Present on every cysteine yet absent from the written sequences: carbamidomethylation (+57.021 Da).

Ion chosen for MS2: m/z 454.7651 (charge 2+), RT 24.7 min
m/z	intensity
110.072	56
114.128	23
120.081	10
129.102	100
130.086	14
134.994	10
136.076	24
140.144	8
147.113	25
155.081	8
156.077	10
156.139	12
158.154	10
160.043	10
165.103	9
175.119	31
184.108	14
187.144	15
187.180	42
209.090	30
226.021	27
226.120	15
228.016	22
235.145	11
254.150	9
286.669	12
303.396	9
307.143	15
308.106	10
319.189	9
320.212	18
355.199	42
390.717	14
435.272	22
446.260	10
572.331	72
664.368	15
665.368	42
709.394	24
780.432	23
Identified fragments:
175.119  y1+ +R
435.272  y3+ +FL
572.331  y4+ +H
286.669  y4++
709.394  y5+ +H
355.199  y5++
780.432  y6+ +A
390.717  y6++
319.189  b3-H2O+
110.072  H immonium
120.081  F immonium
Proposed peptides:
* KAHHFLR | 99%
PTMs: none
Formula: C42H65N15O8
Calculated monoisotopic mass: 907.5141 Da
Mass error: +1.8 ppm
Matched intensity: 36%

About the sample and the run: Proteins were proteolysed with trypsin. Acquired on Q Exactive with HCD.